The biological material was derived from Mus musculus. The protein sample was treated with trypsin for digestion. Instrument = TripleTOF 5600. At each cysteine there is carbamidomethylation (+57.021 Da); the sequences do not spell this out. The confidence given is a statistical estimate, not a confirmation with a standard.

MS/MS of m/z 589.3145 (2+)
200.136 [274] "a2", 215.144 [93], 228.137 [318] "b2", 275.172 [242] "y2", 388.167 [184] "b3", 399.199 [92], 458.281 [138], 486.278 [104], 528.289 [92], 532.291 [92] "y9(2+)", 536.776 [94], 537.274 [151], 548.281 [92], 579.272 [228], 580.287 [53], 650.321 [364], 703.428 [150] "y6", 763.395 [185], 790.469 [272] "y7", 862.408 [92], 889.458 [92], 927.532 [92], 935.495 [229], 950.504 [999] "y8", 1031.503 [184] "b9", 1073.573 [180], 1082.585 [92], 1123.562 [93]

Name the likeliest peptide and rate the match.
NICSLTTIQK
Conf.: fairly confident, 90%
Lower-ranked matches: NICTLSTIQK (doubtful, 10%)
The evidence is split between these peptides.

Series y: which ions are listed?
y2, y6, y7, y8 and y9.